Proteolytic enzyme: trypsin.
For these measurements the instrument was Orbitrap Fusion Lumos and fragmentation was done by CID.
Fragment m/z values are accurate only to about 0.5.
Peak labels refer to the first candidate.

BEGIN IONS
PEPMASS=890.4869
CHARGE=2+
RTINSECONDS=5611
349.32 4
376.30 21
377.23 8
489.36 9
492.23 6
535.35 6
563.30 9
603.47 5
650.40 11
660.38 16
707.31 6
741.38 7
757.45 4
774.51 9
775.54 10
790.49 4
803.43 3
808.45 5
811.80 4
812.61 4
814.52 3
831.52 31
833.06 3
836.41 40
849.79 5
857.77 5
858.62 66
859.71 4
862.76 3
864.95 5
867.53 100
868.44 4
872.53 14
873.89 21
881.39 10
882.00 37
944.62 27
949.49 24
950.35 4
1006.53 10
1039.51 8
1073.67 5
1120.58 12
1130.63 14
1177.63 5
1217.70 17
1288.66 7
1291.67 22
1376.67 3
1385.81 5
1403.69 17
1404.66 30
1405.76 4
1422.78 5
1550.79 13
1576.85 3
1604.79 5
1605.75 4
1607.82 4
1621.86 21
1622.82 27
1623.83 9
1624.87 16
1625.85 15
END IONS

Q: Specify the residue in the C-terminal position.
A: Lysine [K].

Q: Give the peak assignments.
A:
- 376.30: y1 +K[TMT6plex]
- 489.36: y2 +I
- 603.47: y3 +N
- 660.38: y4 +G
- 774.51: y5 +N
- 831.52: y6 +G
- 944.62: y7 +L
- 1073.67: y8 +E
- 1130.63: y9 +G
- 1217.70: y10 +S
- 1288.66: y11 +A
- 1403.69: y12 +S[Formyl]
- 377.23: b1 +[TMT6plex]-F
- 492.23: b2 +S[Formyl]
- 563.30: b3 +A
- 650.40: b4 +S
- 707.31: b5 +G
- 836.41: b6 +E
- 949.49: b7 +L
- 1006.53: b8 +G
- 1120.58: b9 +N
- 1177.63: b10 +G
- 1291.67: b11 +N
- 1404.66: b12 +I
- 757.45: y5-NH3
- 814.52: y6-NH3
- 1385.81: y12-H2O
- 349.32: a1
- 535.35: a3
- 808.45: a6
- 1376.67: a12
- 881.39: precursor-H2O++
- 950.35: b7 13C
- 1405.76: b12 13C

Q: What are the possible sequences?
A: [TMT6plex]-FS[Formyl]ASGELGNGNIK[TMT6plex]
How sure: high, 90%
Other candidates: none in contention

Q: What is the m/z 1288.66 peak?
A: m/z: 1288.66 | Ion: y11 | Description: the last 11 residues (ASGELGNGNIK), charge 1+

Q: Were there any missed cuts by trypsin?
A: The peptide contains none.